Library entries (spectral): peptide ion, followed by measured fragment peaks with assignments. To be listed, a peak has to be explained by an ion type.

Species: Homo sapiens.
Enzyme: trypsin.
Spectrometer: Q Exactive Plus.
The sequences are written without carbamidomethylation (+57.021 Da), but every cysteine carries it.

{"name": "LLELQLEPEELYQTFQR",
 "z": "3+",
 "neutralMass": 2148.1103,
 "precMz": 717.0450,
 "peaks": [[120.080, 187, "F immonium"], [136.073, 732, "Y immonium"], [175.118, 217, "y1"], [199.108, 214, "EP-28 internal"], [199.180, 198, "a2"], [215.138, 52, "LE-28 internal"], [225.122, 32, "LE-18 internal"], [227.102, 253, "EP internal"], [227.175, 244, "b2"], [241.080, 59, "EE-18 internal"], [243.133, 246, "LE internal"], [259.091, 48, "EE internal"], [286.150, 60, "y2-17"], [292.129, 74, "YQ internal"], [303.177, 72, "y2"], [331.171, 45, "y5-18^2"], [353.179, 171, "ELQ-18 internal"], [356.144, 368, "EPE internal"], [356.216, 257, "b3"], [371.190, 227, "ELQ internal"], [450.244, 228, "y3"], [469.226, 149, "LEPE internal"], [469.300, 90, "b4"], [484.274, 153, "LELQ internal"], [551.290, 548, "y4"], [597.356, 279, "b5"], [655.819, 78, "y10^2"], [661.338, 284, "y5-18"], [679.347, 704, "y5"], [839.481, 176, "b7"], [842.413, 1000, "y6"], [955.495, 330, "y7"], [1084.536, 218, "y8"], [1310.625, 393, "y10"]]}
Conf.: 0.99

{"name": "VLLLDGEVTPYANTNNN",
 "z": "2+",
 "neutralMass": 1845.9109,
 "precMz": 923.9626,
 "peaks": [[133.061, 84, "y1"], [185.164, 416, "a2"], [199.180, 160, "LL-28 internal"], [213.159, 1000, "b2"], [216.097, 228, "NT internal"], [227.175, 229, "LL internal"], [230.075, 199, "y2-17"], [233.128, 133, "PY-28 internal"], [247.103, 324, "y2"], [261.123, 172, "PY internal"], [286.138, 167, "LDG internal"], [302.097, 140, "DGE internal"], [326.243, 686, "b3"], [330.138, 96, "NTN internal"], [332.160, 186, "PYA internal"], [342.202, 243, "LLD internal"], [344.120, 160, "y3-17"], [361.145, 147, "y3"], [387.186, 92, "GEVT internal"], [399.226, 75, "LLDG internal"], [401.167, 169, "DGEV internal"], [415.182, 174, "LDGE internal"], [446.204, 273, "PYAN internal"], [455.285, 132, "LLLD internal"], [462.191, 114, "y4"], [547.249, 212, "PYANT internal"], [554.352, 112, "b5"], [559.209, 200, "y5-17"], [576.237, 84, "y5"], [630.243, 168, "y6-17"], [661.295, 97, "PYANTN internal"], [712.423, 100, "a7"], [740.417, 244, "b7"], [890.360, 521, "y8-17"], [907.387, 522, "y8"], [991.400, 141, "y9-17"], [1008.435, 158, "y9"]]}
Conf.: 0.99